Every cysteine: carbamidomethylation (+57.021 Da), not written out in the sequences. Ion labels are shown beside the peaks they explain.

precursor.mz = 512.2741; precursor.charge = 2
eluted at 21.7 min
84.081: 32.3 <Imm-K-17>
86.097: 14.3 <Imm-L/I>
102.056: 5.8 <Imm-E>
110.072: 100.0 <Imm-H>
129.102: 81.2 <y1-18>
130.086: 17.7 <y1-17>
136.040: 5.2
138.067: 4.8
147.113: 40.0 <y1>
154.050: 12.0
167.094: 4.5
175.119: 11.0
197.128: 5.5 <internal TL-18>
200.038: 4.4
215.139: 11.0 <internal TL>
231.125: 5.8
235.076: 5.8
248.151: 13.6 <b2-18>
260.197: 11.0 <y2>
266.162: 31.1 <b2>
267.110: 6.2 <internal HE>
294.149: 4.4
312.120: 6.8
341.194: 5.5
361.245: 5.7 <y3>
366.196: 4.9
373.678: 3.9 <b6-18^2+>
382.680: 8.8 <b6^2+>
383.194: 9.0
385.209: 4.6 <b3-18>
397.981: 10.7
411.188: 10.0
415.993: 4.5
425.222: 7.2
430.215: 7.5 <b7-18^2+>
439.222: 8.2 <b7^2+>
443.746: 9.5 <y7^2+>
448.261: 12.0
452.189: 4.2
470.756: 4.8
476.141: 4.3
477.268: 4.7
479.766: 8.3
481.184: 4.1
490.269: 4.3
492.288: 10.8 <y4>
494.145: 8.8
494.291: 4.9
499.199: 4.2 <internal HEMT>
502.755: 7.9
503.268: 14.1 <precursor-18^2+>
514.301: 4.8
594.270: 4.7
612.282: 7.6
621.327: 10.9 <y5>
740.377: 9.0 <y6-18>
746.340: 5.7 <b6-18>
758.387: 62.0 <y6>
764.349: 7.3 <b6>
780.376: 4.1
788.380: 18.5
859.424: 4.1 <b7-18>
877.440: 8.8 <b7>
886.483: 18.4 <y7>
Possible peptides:
- HKHEMTLK (confidence 99%)
Theoretical neutral mass: 1022.5331 Da; Intensity explained: 72%; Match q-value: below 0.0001; Neutral mass: 1022.534 Da; Order not shown by the fragments: none

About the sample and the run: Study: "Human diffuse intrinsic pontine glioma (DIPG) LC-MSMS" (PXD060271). The sample material stems from Homo sapiens. Sample conditions: material: cells; extract: anti-Flag immunoprecipitation. Digestion protease: trypsin. The peptide ions were fragmented by HCD; the mass spectrometer was Q Exactive HF.